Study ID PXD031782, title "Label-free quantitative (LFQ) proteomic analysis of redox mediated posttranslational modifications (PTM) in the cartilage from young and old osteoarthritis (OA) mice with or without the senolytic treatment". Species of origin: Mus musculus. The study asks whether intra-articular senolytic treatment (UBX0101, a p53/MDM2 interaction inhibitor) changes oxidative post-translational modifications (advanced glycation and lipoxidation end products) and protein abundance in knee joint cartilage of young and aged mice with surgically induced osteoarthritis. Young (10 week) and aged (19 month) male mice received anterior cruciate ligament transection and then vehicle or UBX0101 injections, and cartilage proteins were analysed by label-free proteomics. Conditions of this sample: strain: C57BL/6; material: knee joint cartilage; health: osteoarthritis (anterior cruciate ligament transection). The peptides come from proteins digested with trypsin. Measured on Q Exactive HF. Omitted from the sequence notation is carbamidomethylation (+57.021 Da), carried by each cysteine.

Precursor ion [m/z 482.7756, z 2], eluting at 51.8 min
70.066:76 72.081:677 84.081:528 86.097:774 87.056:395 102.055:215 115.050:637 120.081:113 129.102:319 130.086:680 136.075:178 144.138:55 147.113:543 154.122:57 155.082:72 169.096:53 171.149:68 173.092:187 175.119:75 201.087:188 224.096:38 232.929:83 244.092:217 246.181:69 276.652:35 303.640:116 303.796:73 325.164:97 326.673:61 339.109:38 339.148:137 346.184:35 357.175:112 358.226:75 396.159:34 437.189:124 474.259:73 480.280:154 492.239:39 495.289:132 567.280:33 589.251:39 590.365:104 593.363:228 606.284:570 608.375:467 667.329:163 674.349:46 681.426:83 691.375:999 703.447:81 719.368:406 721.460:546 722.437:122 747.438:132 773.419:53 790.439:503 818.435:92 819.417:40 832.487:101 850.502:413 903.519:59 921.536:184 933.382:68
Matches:
- QDIKYLGK (prob. 55%)
Observed mass: 963.537 Da
Identified fragments: imm. K-NH3 = 84.08 | imm. L/I = 86.10 | y1-H2O = 129.10 | y1-NH3 = 130.09 | imm. Y = 136.08 | y1 = 147.11 | b2 = 244.09 | b3 = 357.18 | precursor-NH3²⁺ = 474.26 | y4 = 480.28 | y5 = 608.38 | y6 = 721.46 | a7 = 790.44 | b7 = 818.44